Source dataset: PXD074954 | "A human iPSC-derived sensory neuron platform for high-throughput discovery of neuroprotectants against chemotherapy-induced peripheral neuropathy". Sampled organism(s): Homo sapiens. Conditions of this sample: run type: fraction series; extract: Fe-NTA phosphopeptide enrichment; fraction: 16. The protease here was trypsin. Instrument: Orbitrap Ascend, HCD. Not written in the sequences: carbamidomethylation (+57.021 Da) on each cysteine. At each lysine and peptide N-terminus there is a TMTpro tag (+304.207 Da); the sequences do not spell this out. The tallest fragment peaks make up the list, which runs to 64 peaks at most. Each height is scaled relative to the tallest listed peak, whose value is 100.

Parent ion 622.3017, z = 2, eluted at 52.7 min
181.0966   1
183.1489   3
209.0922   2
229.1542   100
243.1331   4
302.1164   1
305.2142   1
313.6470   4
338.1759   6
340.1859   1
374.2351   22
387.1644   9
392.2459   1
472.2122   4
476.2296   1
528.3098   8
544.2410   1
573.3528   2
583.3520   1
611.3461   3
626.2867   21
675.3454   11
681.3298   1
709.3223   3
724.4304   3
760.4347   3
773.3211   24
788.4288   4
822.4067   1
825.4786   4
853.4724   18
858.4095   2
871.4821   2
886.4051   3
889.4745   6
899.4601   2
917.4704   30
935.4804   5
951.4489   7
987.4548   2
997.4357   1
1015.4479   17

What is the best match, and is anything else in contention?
{"S(ph)PGM(ox)LEPL": "high"}

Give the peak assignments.
229.15,y2
243.13,int LE
302.12,int PGM(ox)
305.21,cleaved tag
340.19,y3-H2O
472.21,b1
528.31,b3-H3PO4
544.24,int PGM(ox)LE
626.29,b3
709.32,b4-CH4SO
773.32,b4
788.43,b5-H3PO4
822.41,b5-CH4SO
858.41,a5
886.41,b5
917.47,b6-H3PO4
951.45,b6-CH4SO
987.45,a6
997.44,b6-H2O
1015.45,b6

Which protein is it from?
Serine/arginine repetitive matrix protein 2 (SRRM2, Q9UQ35), residues 2132 to 2139.

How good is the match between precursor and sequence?
Since the calculated m/z is 622.3019, the error works out to -0.3 ppm.